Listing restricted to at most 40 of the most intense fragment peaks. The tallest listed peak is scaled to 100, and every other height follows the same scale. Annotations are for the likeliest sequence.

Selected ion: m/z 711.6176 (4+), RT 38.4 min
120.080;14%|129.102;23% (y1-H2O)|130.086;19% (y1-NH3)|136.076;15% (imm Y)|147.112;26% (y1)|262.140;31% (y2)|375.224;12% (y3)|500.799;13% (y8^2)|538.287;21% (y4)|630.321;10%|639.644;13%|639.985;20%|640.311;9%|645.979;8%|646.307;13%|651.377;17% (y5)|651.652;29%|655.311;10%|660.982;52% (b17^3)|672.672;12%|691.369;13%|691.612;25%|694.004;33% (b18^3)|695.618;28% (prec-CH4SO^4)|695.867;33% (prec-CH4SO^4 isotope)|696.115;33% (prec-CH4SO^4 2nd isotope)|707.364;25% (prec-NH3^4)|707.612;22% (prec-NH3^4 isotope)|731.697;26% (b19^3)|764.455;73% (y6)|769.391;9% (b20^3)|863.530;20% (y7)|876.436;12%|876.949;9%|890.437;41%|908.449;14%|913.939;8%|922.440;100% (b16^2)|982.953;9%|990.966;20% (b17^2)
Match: M(ox)LERSNHVSRTEVSSNHVLIYLDK
Reliability: good, 90%
Not ruled out: -
Chemical formula: C121H199N37O40S; Monoisotopic mass: 2842.4396 Da; Precursor mass error: +0.6 ppm; Share of listed intensity explained: 71%; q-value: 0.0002; Source protein: Alpha-2-macroglobulin (A2M, P01023); Location: 1398-1421; Taxon: Homo sapiens; Order not fixed by the main ion series: M1-N16

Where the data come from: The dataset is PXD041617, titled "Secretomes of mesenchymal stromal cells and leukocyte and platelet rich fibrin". Sample source (organism): Homo sapiens. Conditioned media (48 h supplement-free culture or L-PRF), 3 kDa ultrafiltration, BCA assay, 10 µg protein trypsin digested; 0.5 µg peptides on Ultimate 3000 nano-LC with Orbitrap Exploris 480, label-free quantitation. The sample: material: L-PRF conditioned medium; extract: conditioned medium, 3 kDa ultrafiltration. Enzyme: trypsin. Which fragmentation method? HCD.